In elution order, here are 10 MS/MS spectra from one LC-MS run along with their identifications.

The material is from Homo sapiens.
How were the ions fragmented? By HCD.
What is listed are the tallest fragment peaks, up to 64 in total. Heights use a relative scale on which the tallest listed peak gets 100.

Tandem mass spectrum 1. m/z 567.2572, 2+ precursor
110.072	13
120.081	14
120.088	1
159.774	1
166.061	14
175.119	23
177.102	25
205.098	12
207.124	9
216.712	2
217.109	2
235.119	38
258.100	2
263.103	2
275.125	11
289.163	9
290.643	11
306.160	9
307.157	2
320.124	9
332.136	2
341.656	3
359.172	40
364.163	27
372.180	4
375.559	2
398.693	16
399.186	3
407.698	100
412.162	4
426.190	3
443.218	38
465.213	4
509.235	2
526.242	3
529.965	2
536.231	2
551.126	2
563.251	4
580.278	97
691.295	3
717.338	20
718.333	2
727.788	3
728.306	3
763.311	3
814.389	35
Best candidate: GFDPHHHMR
Confidence in the match: 99%
Calculated monoisotopic mass: 1132.4985 Da
Error: +1.2 ppm
Bonds covered: 7 of 8
Protein: Transducin-like enhancer protein 4 (TLE4, Q04727)
Labelled peaks: y6^2+ 407.698, y4 580.278, y5^2+ 359.172, internal-PH 235.119, y3 443.218, y6 814.389, a2 177.102, y1 175.119, y5 717.338, immonium F 120.081, immonium H 110.072, b2 205.098, internal-HH 275.125, y4^2+ 290.643, y2 306.160, b3 320.124, internal-PH-CO 207.124, internal-PHH 372.180, y4-NH3 563.251, y7^2+ 465.213, b6 691.295, y3-NH3 426.190, y6-NH3^2+ 399.186, internal-PHHH 509.235, b5-H2O 536.231, internal-FD 263.103

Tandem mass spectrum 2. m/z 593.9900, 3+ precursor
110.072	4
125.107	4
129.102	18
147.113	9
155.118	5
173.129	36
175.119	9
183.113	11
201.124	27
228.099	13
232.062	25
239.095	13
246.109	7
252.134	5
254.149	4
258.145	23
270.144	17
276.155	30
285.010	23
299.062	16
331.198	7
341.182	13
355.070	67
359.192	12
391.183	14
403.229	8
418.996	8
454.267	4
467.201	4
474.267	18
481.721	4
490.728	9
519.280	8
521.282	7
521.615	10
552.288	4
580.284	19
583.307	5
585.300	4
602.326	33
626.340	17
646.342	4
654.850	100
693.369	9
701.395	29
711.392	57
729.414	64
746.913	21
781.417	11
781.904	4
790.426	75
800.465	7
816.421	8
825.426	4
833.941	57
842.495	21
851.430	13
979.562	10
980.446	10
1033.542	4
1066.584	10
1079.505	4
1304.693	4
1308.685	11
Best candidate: LSSALGGQSHLPIKDEK
Confidence in the match: 99%
Calculated monoisotopic mass: 1778.9527 Da
Error: -2.5 ppm
Bonds covered: 14 of 16
Protein: Transducin-like enhancer protein 4 (TLE4, Q04727)
Labelled peaks: y12^2+ 654.850, y15^2+ 790.426, y6 729.414, y13^2+ 711.392, y16^2+ 833.941, a2 173.129, y2 276.155, b2 201.124, y2-H2O 258.145, y14^2+ 746.913, y7 842.495, y1-H2O 129.102, y11^2+ 626.340, b3-H2O 270.144, y3 391.183, internal-SSA-H2O 228.099, b4-H2O 341.182, b4 359.192, y12 1308.685, y15-H2O^2+ 781.417, b2-H2O 183.113, y9 1066.584, y8 979.562, y1 147.113, y4 519.280, a4 331.198, internal-SSA 246.109, internal-PIKDE 583.307, immonium H 110.072, b5-H2O 454.267, y12-NH3^2+ 646.342, b11-H2O 1033.542, y16-NH3^2+ 825.426, y15-NH3^2+ 781.904

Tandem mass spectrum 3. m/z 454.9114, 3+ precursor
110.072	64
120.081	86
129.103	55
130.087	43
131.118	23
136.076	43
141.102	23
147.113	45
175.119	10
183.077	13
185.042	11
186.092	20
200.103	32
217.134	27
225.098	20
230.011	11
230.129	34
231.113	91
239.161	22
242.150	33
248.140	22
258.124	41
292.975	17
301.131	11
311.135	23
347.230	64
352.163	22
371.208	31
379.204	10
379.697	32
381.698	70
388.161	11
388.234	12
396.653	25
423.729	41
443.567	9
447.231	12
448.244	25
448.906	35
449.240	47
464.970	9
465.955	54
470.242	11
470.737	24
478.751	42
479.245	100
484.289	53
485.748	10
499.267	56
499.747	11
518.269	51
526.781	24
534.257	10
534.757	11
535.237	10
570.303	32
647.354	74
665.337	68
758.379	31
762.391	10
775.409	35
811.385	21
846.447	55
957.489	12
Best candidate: QFLQAQYHSLK
Confidence in the match: 99%
Calculated monoisotopic mass: 1361.7092 Da
Error: +2.3 ppm
Bonds covered: 6 of 10
Labelled peaks: y8-NH3^2+ 479.245, immonium F 120.081, y5 647.354, immonium H 110.072, y3 347.230, b4-H2O 499.267, y1-H2O 129.103, y7 846.447, y4 484.289, parent-NH3^3+ 449.240, y1 147.113, y1-NH3 130.087, immonium Y 136.076, y8-H2O^2+ 478.751, b2-H2O 258.124, y7^2+ 423.729, parent-H2O^3+ 448.906, y6 775.409, internal-LQ 242.150, b5-H2O 570.303, internal-QA 200.103, y6-NH3^2+ 379.697, y6-NH3 758.379, b3-H2O 371.208, a2 248.140, internal-HS 225.098, y8-NH3 957.489, b8-H2O^2+ 499.747, internal-YHS 388.161, internal-YH 301.131, y6-H2O^2+ 379.204

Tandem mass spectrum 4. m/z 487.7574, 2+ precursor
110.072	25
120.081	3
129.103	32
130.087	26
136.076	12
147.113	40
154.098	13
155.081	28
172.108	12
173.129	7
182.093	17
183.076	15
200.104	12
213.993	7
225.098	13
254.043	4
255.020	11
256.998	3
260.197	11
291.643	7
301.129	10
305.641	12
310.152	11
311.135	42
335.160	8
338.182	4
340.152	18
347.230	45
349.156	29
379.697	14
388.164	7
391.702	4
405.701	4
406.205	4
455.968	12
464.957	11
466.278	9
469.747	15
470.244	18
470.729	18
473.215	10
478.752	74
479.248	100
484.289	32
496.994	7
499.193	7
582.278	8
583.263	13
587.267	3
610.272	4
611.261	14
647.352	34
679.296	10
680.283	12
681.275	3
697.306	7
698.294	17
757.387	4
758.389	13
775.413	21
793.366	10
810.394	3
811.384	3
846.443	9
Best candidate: QAQYHSLK
Confidence in the match: 99%
Calculated monoisotopic mass: 973.4981 Da
Error: +2.2 ppm
Bonds covered: 7 of 7
Labelled peaks: parent-NH3^2+ 479.248, parent-H2O^2+ 478.752, y3 347.230, b3-NH3 311.135, y1 147.113, y5 647.352, y4 484.289, y1-H2O 129.103, b6-H2O^2+ 349.156, y1-NH3 130.087, immonium H 110.072, y6 775.413, b6-NH3 698.294, b2-H2O 182.093, b2-NH3 183.076, b5-NH3 611.261, y6-NH3^2+ 379.697, y6-NH3 758.389, internal-HS 225.098, b2 200.104, immonium Y 136.076, a2 172.108, b5-H2O^2+ 305.641, y2 260.197, b3-H2O 310.152, b4-H2O 473.215, internal-YH 301.129, y4-H2O 466.278, y7 846.443, b6-H2O 697.306, internal-YHS 388.164, internal-HSL 338.182, b5-H2O 610.272, b7-H2O^2+ 405.701, b7-H2O 810.394

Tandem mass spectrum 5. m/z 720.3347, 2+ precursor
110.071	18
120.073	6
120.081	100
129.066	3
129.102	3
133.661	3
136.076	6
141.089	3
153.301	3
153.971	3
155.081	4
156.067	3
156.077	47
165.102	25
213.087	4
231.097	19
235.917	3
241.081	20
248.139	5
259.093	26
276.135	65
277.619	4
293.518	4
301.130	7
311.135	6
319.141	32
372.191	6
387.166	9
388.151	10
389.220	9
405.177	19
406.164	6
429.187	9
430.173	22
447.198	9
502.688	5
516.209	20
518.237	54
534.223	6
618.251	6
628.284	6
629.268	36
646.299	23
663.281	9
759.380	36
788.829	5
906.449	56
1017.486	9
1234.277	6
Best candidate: EEFQFLQAQYH
Confidence in the match: 99%
Calculated monoisotopic mass: 1438.6517 Da
Error: +2.2 ppm
Bonds covered: 9 of 10
Labelled peaks: immonium F 120.081, internal-FQ 276.135, y7 906.449, y4 518.237, y1 156.077, y6 759.380, y5-NH3 629.268, y2 319.141, b2 259.093, y5 646.299, y3-NH3 430.173, b2-H2O 241.081, b4-H2O 516.209, internal-EFQ 405.177, a2 231.097, immonium H 110.071, b3-H2O 388.151, y8-NH3 1017.486, y3 447.198, b5-H2O 663.281, internal-QFL 389.220, y3-H2O 429.187, internal-EFQ-H2O 387.166, y2-H2O 301.130, b3 406.164, immonium Y 136.076, b4 534.223, internal-FQ-CO 248.139

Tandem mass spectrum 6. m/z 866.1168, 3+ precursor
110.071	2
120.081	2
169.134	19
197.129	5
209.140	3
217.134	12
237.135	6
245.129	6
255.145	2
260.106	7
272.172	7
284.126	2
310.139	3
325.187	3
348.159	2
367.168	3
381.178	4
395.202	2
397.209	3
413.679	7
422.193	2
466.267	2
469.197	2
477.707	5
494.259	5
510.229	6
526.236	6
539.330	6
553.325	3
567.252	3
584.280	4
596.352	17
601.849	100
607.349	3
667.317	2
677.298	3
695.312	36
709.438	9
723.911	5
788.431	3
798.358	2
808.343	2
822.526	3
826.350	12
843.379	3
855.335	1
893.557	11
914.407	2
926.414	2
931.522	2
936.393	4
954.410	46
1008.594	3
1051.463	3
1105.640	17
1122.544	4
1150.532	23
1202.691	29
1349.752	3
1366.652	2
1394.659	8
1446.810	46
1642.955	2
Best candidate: HVSADGQMQPVPFPPDALIGPGIPR
Confidence in the match: 99%
Calculated monoisotopic mass: 2595.3268 Da
Error: +0.7 ppm
Bonds covered: 19 of 24
Protein: Transducin-like enhancer protein 4 (TLE4, Q04727)
Labelled peaks: y12^2+ 601.849, b9 954.410, y14 1446.810, b7 695.312, y12 1202.691, b11 1150.532, internal-PV-CO 169.134, y6 596.352, y11 1105.640, b8 826.350, internal-PF-CO 217.134, y9 893.557, y7 709.438, b13 1394.659, internal-QM 260.106, b8^2+ 413.679, y2 272.172, b5 510.229, internal-PF 245.129, y5 539.330, b10^2+ 526.236, b2 237.135, internal-PPDAL 494.259, b9^2+ 477.707, y14^2+ 723.911, internal-PV 197.129, a11 1122.544, internal-PPDA 381.178, b9-H2O 936.393, y10 1008.594, internal-PPD 310.139, b6 567.252, b7-H2O 677.298, internal-PPDALI 607.349, y11^2+ 553.325, internal-QPV 325.187, y13 1349.752, internal-PDAL 397.209, a2 209.140, y8 822.526, b10 1051.463, b7^2+ 348.159, a9 926.414, immonium H 110.071, a8 798.358, b6^2+ 284.126, y2-NH3 255.145, b4 395.202, a7 667.317, b8-H2O 808.343, b9-NH3^2+ 469.197, immonium F 120.081, a13 1366.652

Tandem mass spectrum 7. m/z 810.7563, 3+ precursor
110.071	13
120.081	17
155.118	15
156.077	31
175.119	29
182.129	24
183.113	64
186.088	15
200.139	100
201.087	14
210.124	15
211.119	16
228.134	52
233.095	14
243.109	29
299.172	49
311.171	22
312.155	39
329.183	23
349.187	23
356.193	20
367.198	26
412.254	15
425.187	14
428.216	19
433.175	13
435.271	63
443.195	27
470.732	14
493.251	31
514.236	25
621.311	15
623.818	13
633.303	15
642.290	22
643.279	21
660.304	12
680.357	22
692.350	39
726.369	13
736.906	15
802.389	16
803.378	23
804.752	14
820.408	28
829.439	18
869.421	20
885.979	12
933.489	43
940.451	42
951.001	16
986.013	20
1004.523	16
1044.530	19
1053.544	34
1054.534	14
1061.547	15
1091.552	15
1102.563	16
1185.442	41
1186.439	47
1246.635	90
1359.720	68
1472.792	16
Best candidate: QVTMAELNAIIGQQLQAQHLSH
Confidence in the match: 99%
Calculated monoisotopic mass: 2429.2485 Da
Error: -0.6 ppm
Bonds covered: 17 of 21
Protein: Transducin-like enhancer protein 4 (TLE4, Q04727)
Labelled peaks: a2 200.139, y11 1246.635, y12 1359.720, b2 228.134, internal-LNA 299.172, y8 933.489, b9-H2O 940.451, y6 692.350, b3-NH3 312.155, b10-H2O 1053.544, y4 493.251, y1 156.077, y2 243.109, y7 820.408, b4-NH3 443.195, b5-NH3 514.236, b3 329.183, y7-NH3 803.378, b6-H2O 642.290, y12^2+ 680.357, b3-H2O 311.171, b6-NH3 643.279, b8-H2O 869.421, y3 356.193, y18^2+ 986.013, internal-AELN 428.216, y9-NH3 1044.530, y15^2+ 829.439, y13 1472.792, y7-H2O 802.389, internal-NA 186.088, internal-LNAI 412.254, b2-H2O 210.124, y5 621.311, y9 1061.547, y13^2+ 736.906, internal-TM 233.095, internal-AE 201.087, b10-NH3 1054.534, parent-H2O^3+ 804.752, y11^2+ 623.818, immonium H 110.071, internal-TMAE 433.175, y16^2+ 885.979, b6 660.304

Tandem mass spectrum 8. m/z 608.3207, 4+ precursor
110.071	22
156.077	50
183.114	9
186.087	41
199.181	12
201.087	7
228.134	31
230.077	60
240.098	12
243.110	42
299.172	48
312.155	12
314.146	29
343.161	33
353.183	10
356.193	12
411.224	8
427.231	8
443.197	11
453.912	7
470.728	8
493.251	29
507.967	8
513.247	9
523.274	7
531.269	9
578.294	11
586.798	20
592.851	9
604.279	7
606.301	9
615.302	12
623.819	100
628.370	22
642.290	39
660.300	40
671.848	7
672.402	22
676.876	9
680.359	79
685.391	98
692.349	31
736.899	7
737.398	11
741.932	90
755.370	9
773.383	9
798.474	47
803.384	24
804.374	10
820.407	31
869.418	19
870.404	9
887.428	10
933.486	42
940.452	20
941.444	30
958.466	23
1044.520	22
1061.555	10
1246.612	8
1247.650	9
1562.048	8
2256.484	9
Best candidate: QVTMAELNAIIGQQLQAQHLSH
Confidence in the match: 99%
Calculated monoisotopic mass: 2429.2485 Da
Error: +2.1 ppm
Bonds covered: 15 of 21
Protein: Transducin-like enhancer protein 4 (TLE4, Q04727)
Labelled peaks: y11^2+ 623.819, y12^2+ 680.359, y1 156.077, internal-LNA 299.172, y2 243.110, y8 933.486, internal-NA 186.087, b6 660.300, b6-H2O 642.290, y6 692.349, b2 228.134, y7 820.407, b9-NH3 941.444, internal-GQQ 314.146, y4 493.251, y7-NH3 803.384, b9 958.466, immonium H 110.071, y9-NH3 1044.520, b9-H2O 940.452, y10-NH3^2+ 586.798, b8-H2O 869.418, b3-NH3 312.155, y3 356.193, y11-NH3^2+ 615.302, b4-NH3 443.197, y13^2+ isotope 737.398, y9 1061.555, b8 887.428, b8-NH3 870.404, b5-H2O 513.247, b7-H2O 755.370, b7 773.383, internal-IGQQ 427.231, y13^2+ 736.899, y5-NH3 604.279, internal-AE 201.087, y12-NH3^2+ 671.848, y12^3+ 453.912

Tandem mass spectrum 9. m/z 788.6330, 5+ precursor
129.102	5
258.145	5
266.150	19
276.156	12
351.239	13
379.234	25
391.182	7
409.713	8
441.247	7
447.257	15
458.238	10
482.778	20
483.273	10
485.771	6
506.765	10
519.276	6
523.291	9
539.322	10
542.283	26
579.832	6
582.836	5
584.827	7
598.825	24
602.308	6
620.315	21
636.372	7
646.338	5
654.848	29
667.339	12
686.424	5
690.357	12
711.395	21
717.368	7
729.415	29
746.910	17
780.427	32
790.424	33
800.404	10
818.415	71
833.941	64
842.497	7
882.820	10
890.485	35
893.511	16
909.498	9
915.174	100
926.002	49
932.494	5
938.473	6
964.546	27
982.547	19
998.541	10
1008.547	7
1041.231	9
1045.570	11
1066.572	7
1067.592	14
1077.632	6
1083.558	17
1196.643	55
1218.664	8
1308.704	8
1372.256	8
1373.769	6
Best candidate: TPHPSGLQPPAIPPIGSSAGLLALSSALGGQSHLPIKDEK
Confidence in the match: 99%
Calculated monoisotopic mass: 3938.1266 Da
Error: +0.5 ppm
Bonds covered: 22 of 39
Protein: Transducin-like enhancer protein 4 (TLE4, Q04727)
Labelled peaks: y28^3+ 915.174, b8 818.415, y16^2+ 833.941, b12 1196.643, y18^2+ 926.002, y17^2+ 890.485, y15^2+ 790.424, y6 729.415, y12^2+ 654.848, b11^2+ 542.283, internal-PPAI 379.234, b12^2+ 598.825, y13^2+ 711.395, y19^2+ 982.547, internal-PPA 266.150, y14^2+ 746.910, b11 1083.558, y21^2+ 1067.592, b7 690.357, y2 276.156, b8-H2O 800.404, y27^3+ 882.820, b9^2+ 458.238, b10^2+ 506.765, b8^2+ 409.713, y25^2+ 1218.664, y28^2+ 1372.256, y7 842.497, y3 391.182, y4 519.276, y2-H2O 258.145, y1-H2O 129.102, y12-NH3^2+ 646.338

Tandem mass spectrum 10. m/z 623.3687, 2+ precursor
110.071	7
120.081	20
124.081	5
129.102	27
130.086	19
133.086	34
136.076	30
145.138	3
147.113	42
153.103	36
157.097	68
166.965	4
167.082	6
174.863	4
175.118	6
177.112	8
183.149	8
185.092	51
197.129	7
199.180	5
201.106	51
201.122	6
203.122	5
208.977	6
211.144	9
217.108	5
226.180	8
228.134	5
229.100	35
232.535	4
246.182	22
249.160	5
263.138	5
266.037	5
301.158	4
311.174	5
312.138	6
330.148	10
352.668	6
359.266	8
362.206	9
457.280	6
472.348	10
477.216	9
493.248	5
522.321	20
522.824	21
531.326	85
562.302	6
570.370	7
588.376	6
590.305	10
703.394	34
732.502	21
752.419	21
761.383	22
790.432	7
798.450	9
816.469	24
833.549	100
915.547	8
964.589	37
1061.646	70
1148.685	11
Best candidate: PSPMTFLLLVK
Confidence in the match: 99%
Calculated monoisotopic mass: 1244.7203 Da
Error: +2.1 ppm
Bonds covered: 9 of 10
Protein: Cadherin-related family member 5 (CDHR5, Q9HBB8)
Labelled peaks: y7 833.549, y9^2+ 531.326, y9 1061.646, a2 157.097, b2 185.092, internal-PM-CO 201.106, y1 147.113, y8 964.589, internal-PM 229.100, y1-H2O 129.102, y2 246.182, y9-H2O^2+ isotope 522.824, y6 732.502, y9-H2O^2+ 522.321, immonium F 120.081, y1-NH3 130.086, y10 1148.685, internal-PMT 330.148, internal-PMTFL 590.305, y4 472.348, internal-TFL 362.206, internal-PMTF 477.216, y3 359.266, internal-PMT-H2O 312.138, b2-H2O 167.082, internal-MTFL 493.248